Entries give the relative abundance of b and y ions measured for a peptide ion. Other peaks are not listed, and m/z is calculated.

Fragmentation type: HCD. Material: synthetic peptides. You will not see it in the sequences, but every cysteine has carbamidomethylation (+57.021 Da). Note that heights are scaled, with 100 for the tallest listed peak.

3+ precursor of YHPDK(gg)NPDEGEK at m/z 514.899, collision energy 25
147.113	3	y(1)
301.130	58	b(2)
333.177	4	y(3)
337.653	26	y(6)(2+)
378.177	5	b(5)(2+)
435.199	12	b(6)(2+)
462.219	8	y(4)
513.209	3	b(4)
515.744	4	y(8)(2+)
541.239	3	b(8)(2+)
577.246	6	y(5)
605.760	1	b(9)(2+)
621.784	100	y(10)(2+)
674.299	57	y(6)
690.313	3	y(11)(2+)
698.792	1	b(11)(2+)
755.347	5	b(5)
788.342	5	y(7)
869.390	9	b(6)

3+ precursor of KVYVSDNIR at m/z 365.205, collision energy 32
175.119	61	y(1)
228.171	16	b(2)
288.203	58	y(2)
391.234	73	b(3)
402.246	100	y(3)
460.248	14	b(8)(2+)
490.302	26	b(4)
517.273	73	y(4)
604.305	66	y(5)

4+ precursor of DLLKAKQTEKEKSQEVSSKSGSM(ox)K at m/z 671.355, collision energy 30
147.113	48	y(1)
229.118	100	b(2)
294.148	12	y(2)
342.202	20	b(3)
414.200	32	y(8)(2+)
438.202	16	y(4)
463.734	24	y(9)(2+)
525.234	52	y(5)
541.334	16	b(5)
578.340	16	b(10)(2+)
586.320	40	b(15)(3+)
619.342	40	b(16)(3+)
635.801	12	y(12)(2+)
653.329	28	y(6)
671.997	20	y(18)(3+)
677.364	16	b(18)(3+)
699.848	16	y(13)(2+)
714.695	20	y(19)(3+)
738.374	48	y(20)(3+)
740.361	36	y(7)
764.370	28	y(14)(2+)
781.072	52	y(21)(3+)
814.454	28	b(14)(2+)
818.767	60	y(22)(3+)
827.393	76	y(8)
828.417	44	y(15)(2+)
878.976	32	b(15)(2+)
943.462	16	y(17)(2+)

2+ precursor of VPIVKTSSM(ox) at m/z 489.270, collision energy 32
166.053	21	y(1)
197.128	15	b(2)
253.085	7	y(2)
310.213	10	b(3)
340.117	3	y(3)
409.281	1	b(4)
439.736	100	y(8)(2+)
441.165	9	y(4)
569.260	25	y(5)
668.328	85	y(6)
781.412	46	y(7)
878.465	17	y(8)

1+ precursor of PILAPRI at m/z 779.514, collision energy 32
211.144	62	b(2)
324.228	100	b(3)
385.256	55	y(3)
395.265	83	b(4)
456.293	21	y(4)
492.318	7	b(5)
569.377	14	y(5)
648.419	45	b(6)

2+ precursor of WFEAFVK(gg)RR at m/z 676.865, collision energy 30
175.119	51	y(1)
331.220	3	y(2)
334.155	29	b(2)
410.251	5	y(5)(2+)
445.770	100	y(6)(2+)
463.198	23	b(3)
510.291	15	y(7)(2+)
534.235	10	b(4)
583.825	20	y(8)(2+)
681.303	5	b(5)
780.372	4	b(6)
819.495	6	y(5)
890.532	7	y(6)
1019.574	12	y(7)
1178.611	22	b(8)

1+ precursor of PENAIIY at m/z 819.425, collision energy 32
182.081	3	y(1)
227.103	19	b(2)
295.165	3	y(2)
341.146	42	b(3)
412.183	100	b(4)
525.267	33	b(5)
638.351	4	b(6)

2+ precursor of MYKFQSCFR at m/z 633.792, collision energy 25
175.119	4	y(1)
295.111	14	b(2)
322.187	2	y(2)
423.206	10	b(3)
482.218	5	y(3)
486.740	100	y(7)(2+)
568.271	30	y(8)(2+)
569.250	26	y(4)
570.274	18	b(4)
697.309	42	y(5)
698.333	11	b(5)
785.365	2	b(6)
844.377	98	y(6)
972.472	32	y(7)
1092.464	1	b(8)
1135.535	7	y(8)